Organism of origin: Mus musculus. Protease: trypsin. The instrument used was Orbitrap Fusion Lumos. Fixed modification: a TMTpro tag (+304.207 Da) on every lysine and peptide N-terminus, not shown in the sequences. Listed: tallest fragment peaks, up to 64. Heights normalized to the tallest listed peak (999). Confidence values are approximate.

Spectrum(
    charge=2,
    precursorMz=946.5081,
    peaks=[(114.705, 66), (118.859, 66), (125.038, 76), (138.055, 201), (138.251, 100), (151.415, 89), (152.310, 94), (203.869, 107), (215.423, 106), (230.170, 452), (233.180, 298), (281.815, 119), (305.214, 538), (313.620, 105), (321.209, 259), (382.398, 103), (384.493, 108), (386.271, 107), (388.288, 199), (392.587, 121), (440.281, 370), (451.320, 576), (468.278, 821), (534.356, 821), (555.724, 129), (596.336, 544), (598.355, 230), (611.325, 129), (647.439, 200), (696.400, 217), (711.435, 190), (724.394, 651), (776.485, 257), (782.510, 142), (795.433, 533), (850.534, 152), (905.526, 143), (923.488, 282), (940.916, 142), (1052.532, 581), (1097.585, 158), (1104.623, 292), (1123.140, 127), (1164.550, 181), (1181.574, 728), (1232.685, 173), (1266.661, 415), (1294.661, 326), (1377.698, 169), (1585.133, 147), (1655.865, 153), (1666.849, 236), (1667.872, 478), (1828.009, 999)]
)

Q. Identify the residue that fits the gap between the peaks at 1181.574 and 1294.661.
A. Measured gap 113.087 versus residue mass 113.084: a match to leucine or isoleucine (L/I).

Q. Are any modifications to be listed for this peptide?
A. Yes, this peptide has oxidation on M9.

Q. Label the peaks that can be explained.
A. 451.320 y1, 598.355 y2, 711.435 y3, 1097.585 y6, 468.278 b1, 596.336 b2, 724.394 b3, 795.433 b4, 923.488 b5, 1052.532 b6, 1181.574 b7, 1294.661 b8, 534.356 y2-CH4SO, 647.439 y3-CH4SO, 776.485 y4-CH4SO, 905.526 y5-CH4SO, 1104.623 y7-CH4SO, 1232.685 y8-CH4SO, 1164.550 b7-NH3, 1377.698 b9-CH4SO, 440.281 a1, 696.400 a3, 1266.661 a8, 305.214 cleaved tag

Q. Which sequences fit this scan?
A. YQQAQEEIM(ox)K (firm, 99%)

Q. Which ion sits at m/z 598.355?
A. m/z 598.355 is labelled y2, which refers to the last 2 residues (MK), charge 1+.

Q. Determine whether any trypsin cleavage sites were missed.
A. None present.

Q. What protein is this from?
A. Ankycorbin (Rai14, Q9EP71), residues 601 to 610.

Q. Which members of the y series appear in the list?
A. y1, y2, y3 and y6.